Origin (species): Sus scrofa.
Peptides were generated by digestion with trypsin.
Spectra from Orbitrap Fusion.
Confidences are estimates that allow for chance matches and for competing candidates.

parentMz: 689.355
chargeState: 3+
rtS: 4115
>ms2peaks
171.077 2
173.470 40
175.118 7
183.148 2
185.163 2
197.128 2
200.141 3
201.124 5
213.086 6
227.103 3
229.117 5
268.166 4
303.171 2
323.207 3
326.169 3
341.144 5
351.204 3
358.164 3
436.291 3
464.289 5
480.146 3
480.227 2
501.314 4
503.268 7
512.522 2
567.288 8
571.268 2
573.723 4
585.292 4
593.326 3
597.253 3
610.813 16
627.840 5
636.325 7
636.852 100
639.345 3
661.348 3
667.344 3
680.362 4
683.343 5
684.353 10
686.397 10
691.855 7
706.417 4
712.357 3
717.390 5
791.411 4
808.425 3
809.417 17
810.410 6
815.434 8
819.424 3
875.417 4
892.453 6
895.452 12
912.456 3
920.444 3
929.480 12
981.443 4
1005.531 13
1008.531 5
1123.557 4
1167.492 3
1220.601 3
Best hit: VEEVNLPENINEGQVQVR (prob. 0.99)
Intensity explained: 19%
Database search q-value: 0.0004
Stretches of unproven order: V1-E2, V4-N5, P7-I10, G13-Q14, V15-V17
Fragment matches: 175.12 = y1; 201.12 = a2; 229.12 = b2; 358.16 = b3; 501.31 = y4; 571.27 = b5; 683.34 = parent-H2O(3+); 684.35 = b6; 686.40 = y6; 691.86 = y12(2+); 815.43 = y7; 892.45 = b8-H2O; 912.46 = y8-NH3; 929.48 = y8